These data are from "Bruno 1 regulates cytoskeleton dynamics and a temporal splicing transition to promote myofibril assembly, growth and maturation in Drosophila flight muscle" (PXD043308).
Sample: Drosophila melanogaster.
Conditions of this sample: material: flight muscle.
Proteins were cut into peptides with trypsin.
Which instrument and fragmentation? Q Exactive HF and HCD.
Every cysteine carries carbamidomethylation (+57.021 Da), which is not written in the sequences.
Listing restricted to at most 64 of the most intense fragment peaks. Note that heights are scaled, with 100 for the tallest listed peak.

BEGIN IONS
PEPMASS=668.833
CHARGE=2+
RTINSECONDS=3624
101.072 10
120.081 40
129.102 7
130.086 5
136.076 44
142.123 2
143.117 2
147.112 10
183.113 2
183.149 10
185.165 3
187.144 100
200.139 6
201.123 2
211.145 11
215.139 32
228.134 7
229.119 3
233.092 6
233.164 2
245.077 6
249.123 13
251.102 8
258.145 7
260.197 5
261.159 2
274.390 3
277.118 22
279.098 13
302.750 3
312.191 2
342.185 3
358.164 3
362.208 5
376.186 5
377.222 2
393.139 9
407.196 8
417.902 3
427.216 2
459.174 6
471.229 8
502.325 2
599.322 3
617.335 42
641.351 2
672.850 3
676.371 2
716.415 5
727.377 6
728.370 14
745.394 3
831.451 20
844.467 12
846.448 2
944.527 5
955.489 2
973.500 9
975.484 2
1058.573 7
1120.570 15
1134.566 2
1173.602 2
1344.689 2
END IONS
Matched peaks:
147.112: y1 +K
260.197: y2 +L
502.325: y4 +EI
716.415: y6 +VD
831.451: y7 +D
944.527: y8 +I
1058.573: y9 +N
1173.602: y10 +D
279.098: b2 +YD
393.139: b3 +N
129.102: y1-H2O
130.086: y1-NH3
251.102: a2
358.164: internal DEI
459.174: internal DVDE
136.076: imm. Y
Likeliest peptide: YDNIDVDEILK (very strong)
Modified residues: none
Molecular formula: C59H93N13O22
Share of listed intensity explained: 25%
Backbone bonds with an ion: 8 of 10
Protein: Ejaculatory bulb-specific protein 3 (EbpIII, Q9W1C9)
Protein's organism: Drosophila melanogaster
Measured neutral mass: 1335.651 Da
Order taken from the database: V6-D7, E8-I9
Another precursor seems to contribute: TLFEVQPLMEK/2 at m/z 667.86, with b2 215.139, b3 362.208, y3 407.196, y5 617.335, y6 745.394, y8 973.500, y9 1120.570